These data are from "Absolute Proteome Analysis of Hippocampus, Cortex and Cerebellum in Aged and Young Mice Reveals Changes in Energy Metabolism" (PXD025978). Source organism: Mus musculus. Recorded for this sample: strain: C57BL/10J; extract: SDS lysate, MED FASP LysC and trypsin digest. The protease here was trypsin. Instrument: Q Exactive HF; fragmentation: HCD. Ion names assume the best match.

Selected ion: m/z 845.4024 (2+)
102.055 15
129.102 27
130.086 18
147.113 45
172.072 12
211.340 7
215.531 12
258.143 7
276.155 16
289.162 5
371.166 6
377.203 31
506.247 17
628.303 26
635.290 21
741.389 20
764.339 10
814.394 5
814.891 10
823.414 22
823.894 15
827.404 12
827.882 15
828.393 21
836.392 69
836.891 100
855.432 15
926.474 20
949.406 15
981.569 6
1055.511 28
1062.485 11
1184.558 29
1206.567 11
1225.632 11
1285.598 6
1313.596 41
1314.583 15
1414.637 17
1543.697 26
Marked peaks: 147.113 y1; 276.155 y2; 377.203 y3; 506.247 y4; 635.290 y5; 764.339 y6; 949.406 y8; 1062.485 y9; 628.303 b5; 741.389 b6; 855.432 b7; 926.474 b8; 1055.511 b9; 1184.558 b10; 1313.596 b11; 1414.637 b12; 1543.697 b13; 129.102 y1-H2O; 130.086 y1-NH3; 258.143 y2-H2O; 1285.598 a11; 836.392 precursor-H2O(2+); 836.891 precursor-NH3(2+); 102.055 E immonium
Top hit: NRDLEINAEEETEK
Match confidence: 0.98
PTMs: none | Formula: C68H112N20O30 | Share of listed intensity explained: 77% | Backbone bonds with an ion: 9 of 13 | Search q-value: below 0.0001 | Neutral mass: 1688.790 Da | Order taken from the database: N1-E5